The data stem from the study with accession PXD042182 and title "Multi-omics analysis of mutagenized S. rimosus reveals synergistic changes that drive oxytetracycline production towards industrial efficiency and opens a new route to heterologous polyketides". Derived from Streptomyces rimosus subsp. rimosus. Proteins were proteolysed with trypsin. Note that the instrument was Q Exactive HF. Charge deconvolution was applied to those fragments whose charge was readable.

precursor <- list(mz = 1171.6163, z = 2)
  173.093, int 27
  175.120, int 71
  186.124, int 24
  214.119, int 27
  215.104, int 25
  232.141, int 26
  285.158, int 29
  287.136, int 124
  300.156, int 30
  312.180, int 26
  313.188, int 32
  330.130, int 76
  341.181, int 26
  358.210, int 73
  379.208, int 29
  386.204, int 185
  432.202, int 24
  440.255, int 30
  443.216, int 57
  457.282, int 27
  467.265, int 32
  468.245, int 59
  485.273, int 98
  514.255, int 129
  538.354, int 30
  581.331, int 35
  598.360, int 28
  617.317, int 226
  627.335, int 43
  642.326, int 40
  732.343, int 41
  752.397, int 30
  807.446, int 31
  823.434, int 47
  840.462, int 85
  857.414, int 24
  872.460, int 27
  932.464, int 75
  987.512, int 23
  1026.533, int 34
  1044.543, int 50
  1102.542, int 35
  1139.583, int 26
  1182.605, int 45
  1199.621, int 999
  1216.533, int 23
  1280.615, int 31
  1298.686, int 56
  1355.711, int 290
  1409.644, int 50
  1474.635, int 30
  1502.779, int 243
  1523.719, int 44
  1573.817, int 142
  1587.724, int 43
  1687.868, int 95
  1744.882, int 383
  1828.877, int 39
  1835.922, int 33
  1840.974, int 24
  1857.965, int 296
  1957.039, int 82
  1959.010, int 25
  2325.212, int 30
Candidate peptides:
1. TANVVLGNAFGVPGITVDTHFGR	99%
PTMs: none
Formula: C105H164N30O31
Mass error: +0.1 ppm
Matched intensity: 80%
Neutral mass: 2341.218 Da
Fragment matches: 175.120 [y1]; 232.141 [y2]; 379.208 [y3]; 617.317 [y5]; 732.343 [y6]; 932.464 [y8]; 1199.621 [y11]; 1298.686 [y12]; 1355.711 [y13]; 1502.779 [y14]; 1573.817 [y15]; 1687.868 [y16]; 1744.882 [y17]; 1857.965 [y18]; 1957.039 [y19]; 173.093 [b2]; 287.136 [b3]; 386.204 [b4]; 485.273 [b5]; 598.360 [b6]; 840.462 [b9]; 1044.543 [b11]; 1182.605 [y11-NH3]; 467.265 [b5-H2O]; 468.245 [b5-NH3]; 581.331 [b6-NH3]; 752.397 [b8-NH3]; 823.434 [b9-NH3]; 1026.533 [b11-H2O]; 358.210 [a4]; 457.282 [a5]; 186.124 [internal NV-CO]; 214.119 [internal NV]; 215.104 [internal VD]; 285.158 [internal ANV]; 313.188 [internal NVV]